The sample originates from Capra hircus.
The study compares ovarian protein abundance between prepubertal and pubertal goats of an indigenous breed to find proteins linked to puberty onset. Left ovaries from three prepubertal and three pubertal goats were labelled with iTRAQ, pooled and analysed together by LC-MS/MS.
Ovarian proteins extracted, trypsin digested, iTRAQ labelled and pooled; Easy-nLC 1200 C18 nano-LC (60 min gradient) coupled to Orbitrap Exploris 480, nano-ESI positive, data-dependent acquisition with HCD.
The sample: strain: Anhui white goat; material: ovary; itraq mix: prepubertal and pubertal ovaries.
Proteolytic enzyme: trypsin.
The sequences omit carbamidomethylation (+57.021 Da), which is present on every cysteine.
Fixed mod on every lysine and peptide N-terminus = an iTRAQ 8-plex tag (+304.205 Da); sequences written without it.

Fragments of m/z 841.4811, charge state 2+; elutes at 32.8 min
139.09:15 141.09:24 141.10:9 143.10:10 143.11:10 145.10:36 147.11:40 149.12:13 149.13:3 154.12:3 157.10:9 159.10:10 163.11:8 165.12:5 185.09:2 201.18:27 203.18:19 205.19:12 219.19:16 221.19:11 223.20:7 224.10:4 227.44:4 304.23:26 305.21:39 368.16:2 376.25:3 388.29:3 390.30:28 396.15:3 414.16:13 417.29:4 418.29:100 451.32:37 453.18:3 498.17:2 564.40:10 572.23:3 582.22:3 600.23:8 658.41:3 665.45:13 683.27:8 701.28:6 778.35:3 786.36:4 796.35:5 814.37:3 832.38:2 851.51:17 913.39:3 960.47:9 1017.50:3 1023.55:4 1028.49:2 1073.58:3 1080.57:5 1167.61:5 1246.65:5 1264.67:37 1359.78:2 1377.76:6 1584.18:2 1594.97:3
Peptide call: IPSGGDGETLK 99%
PTMs: only the fixed ones | Elemental formula: C59[13C]14H124N18[15N]2O24 | Theoretical neutral mass: 1680.9508 Da | Share of listed intensity explained: 41% | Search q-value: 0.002
Peak labels: 451.32 y1, 564.40 y2, 665.45 y3, 851.51 y5, 1023.55 y7, 1080.57 y8, 1167.61 y9, 1264.67 y10, 418.29 b1, 1017.50 b8, 1246.65 y10-H2O, 390.30 a1, 305.21 tag ion